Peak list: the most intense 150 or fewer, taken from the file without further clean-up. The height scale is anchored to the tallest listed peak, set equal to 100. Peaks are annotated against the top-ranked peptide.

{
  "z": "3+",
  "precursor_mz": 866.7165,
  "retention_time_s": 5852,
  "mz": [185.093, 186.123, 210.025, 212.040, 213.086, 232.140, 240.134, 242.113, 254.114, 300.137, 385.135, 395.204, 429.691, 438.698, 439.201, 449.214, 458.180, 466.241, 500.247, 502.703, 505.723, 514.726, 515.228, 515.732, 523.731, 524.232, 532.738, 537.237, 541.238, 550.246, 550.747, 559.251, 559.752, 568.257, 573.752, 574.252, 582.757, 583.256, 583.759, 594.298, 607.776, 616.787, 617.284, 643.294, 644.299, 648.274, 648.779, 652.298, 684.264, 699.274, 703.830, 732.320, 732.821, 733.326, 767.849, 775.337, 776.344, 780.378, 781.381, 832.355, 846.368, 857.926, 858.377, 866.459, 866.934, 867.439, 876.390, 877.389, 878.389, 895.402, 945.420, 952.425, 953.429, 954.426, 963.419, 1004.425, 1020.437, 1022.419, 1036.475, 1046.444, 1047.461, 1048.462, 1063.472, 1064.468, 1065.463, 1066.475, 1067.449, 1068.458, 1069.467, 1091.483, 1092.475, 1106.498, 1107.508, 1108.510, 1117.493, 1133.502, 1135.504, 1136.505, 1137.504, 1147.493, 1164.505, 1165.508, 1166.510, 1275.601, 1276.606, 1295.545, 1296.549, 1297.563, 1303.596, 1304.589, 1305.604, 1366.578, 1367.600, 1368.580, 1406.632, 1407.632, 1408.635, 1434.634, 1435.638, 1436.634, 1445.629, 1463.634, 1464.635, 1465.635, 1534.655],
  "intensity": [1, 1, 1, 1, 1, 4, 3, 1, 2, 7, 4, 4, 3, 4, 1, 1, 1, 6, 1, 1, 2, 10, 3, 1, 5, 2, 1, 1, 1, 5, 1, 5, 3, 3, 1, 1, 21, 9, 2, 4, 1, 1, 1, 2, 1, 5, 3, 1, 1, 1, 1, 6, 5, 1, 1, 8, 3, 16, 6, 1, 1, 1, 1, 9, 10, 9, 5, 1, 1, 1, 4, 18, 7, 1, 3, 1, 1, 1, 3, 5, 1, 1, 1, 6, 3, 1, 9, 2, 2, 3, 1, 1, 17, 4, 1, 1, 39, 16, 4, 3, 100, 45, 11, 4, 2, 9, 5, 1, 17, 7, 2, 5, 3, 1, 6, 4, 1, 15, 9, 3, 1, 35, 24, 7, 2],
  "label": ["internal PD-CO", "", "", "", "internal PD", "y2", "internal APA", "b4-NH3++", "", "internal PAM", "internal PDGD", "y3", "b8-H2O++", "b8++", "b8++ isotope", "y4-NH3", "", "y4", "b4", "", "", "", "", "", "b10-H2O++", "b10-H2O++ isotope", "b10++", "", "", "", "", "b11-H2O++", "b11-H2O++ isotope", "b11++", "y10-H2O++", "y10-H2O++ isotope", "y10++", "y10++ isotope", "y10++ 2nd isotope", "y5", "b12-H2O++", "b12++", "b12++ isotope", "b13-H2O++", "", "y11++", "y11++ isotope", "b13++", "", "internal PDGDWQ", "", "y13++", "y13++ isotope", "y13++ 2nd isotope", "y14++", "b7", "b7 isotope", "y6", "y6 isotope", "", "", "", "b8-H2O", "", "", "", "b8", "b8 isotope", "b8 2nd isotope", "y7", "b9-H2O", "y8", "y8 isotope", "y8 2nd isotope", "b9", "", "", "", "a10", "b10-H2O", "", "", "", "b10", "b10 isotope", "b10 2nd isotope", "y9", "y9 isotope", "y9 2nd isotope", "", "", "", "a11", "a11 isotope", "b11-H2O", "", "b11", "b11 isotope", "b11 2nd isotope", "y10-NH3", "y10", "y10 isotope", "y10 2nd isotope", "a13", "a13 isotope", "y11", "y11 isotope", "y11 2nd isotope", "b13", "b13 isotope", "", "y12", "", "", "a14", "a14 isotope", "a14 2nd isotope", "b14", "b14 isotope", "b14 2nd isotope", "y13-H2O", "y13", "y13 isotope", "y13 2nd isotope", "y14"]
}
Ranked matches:
1) IDRDSGMTSTAPAMPDGDWQAYGR (99%)
Modified residues: none | Theoretical neutral mass: 2597.1275 Da | Precursor mass error: +0.1 ppm | Bond coverage: 17 of 23 | Taxon: Pseudomonas aeruginosa

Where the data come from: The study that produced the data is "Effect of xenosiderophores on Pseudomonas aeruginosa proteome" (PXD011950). The sample derives from Pseudomonas aeruginosa PAO1. Recorded for this sample: strain: PAO1; material: cell lysate; medium: iron-starvation medium. The enzyme used for digestion was trypsin. Data were collected on Q Exactive.